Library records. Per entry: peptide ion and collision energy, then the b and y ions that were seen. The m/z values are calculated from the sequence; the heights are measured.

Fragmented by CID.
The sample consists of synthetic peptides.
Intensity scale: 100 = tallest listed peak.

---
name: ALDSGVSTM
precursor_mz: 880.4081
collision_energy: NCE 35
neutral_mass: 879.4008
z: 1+
peak_mz: [543.28, 731.36, 630.31, 696.29, 581.26, 444.21, 494.23, 387.19, 300.16, 338.14, 437.21, 809.37, 251.11]
intensity: [100.0, 70.8, 38.9, 18.7, 16.2, 6.3, 4.0, 3.6, 3.5, 3.0, 2.5, 1.0, 0.3]
assignment: ["b6", "b8", "b7", "y7", "y6", "b5", "y5", "b4", "b3", "y3", "y4", "y8", "y2"]

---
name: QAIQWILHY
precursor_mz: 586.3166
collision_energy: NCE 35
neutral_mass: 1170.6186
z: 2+
peak_mz: [731.39, 545.31, 486.77, 432.22, 319.14, 859.45, 495.78, 430.23, 972.53, 313.19, 853.49, 740.41, 182.08, 200.10, 441.25, 627.32, 1043.57, 273.16, 522.29, 990.55]
intensity: [100.0, 83.3, 61.9, 56.0, 37.5, 36.3, 25.0, 24.8, 22.9, 18.6, 6.8, 6.5, 5.0, 4.6, 4.3, 4.2, 1.9, 1.5, 0.9, 0.7]
assignment: ["y5", "y4", "y7++", "y3", "y2", "y6", "b8++", "y6++", "y7", "b3", "b7", "b6", "y1", "b2", "b4", "b5", "y8", "y4++", "y8++", "b8"]

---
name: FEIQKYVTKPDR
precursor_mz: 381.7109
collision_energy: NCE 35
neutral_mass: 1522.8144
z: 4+
peak_mz: [416.58, 459.59, 277.12, 439.74, 358.21, 387.20, 503.79, 308.67, 293.50, 515.29, 336.19, 405.21, 567.82, 175.12, 194.10, 518.26, 616.34, 258.15, 646.36, 390.20, 323.68, 290.15, 412.23, 239.14, 569.32, 809.42, 715.41, 1009.54, 624.36, 878.47, 908.49, 206.12, 675.36, 145.58, 172.44]
intensity: [100.0, 24.5, 19.5, 15.3, 14.0, 9.2, 7.6, 7.5, 7.0, 5.6, 5.2, 4.4, 4.1, 3.4, 2.9, 2.3, 1.8, 1.7, 1.4, 1.4, 1.3, 1.2, 0.7, 0.6, 0.5, 0.3, 0.2, 0.2, 0.2, 0.2, 0.1, 0.1, 0.1, 0.1, 0.1]
assignment: ["y10+++", "y11+++", "b2", "y7++", "y6++", "y3", "y8++", "y5++", "y7+++", "y4", "y8+++", "b6++", "y9++", "y1", "y3++", "b4", "y5", "y4++", "b5", "b3", "b5++", "y2", "b10+++", "y6+++", "b9++", "b6", "y6", "b8", "y10++", "y7", "b7", "y5+++", "b11++", "y2++", "y4+++"]